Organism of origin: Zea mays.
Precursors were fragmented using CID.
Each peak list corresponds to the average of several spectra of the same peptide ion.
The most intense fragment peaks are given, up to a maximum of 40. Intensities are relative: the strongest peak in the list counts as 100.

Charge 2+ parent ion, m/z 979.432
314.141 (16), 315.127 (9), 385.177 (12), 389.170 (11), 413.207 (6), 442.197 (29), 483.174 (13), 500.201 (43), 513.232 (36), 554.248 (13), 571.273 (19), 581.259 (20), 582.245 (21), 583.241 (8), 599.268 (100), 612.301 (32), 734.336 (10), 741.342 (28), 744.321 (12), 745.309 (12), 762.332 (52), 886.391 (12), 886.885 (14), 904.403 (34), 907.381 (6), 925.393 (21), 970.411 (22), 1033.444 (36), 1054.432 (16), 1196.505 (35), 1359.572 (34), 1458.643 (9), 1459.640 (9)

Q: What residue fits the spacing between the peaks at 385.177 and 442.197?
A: That is a gap of 57.020, so it matches glycine (G) (residue mass 57.021).

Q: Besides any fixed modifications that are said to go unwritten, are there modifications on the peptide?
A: The answer is no.

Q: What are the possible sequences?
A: ADGAGQVYYEYEVAGASAH - confident

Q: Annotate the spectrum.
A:
ion	m/z
b7	599.27
b8	762.33
b6	500.20
y6	513.23
y10	1033.44
y11	1196.51
y9	904.40
y12	1359.57
y7	612.30
y5	442.20
y8	741.34
parent-18^2+	970.41
b7-17	582.25
b9	925.39
b7-18	581.26
a7	571.27
y3	314.14
b10	1054.43
y17^2+ iso1	886.89
int QVYY	554.25
b6-17	483.17
b8-17	745.31
b8-18	744.32
y4	385.18
y17^2+	886.39
a8	734.34
y13 iso1	1459.64
y13	1458.64
b4	315.13
b7-17 iso1	583.24
b9-18	907.38

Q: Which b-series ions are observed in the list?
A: b4, b6, b7, b8, b9 and b10.

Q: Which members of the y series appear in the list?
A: y3, y4, y5, y6, y7, y8, y9, y10, y11, y12, y13 and y17.

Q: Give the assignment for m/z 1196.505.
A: The signal at m/z 1196.505 corresponds to y11, namely the last 11 residues (YEYEVAGASAH), charge 1+.

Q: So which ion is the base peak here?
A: The ion at m/z 599.268 is b7, corresponding to the first 7 residues (ADGAGQV), charge 1+.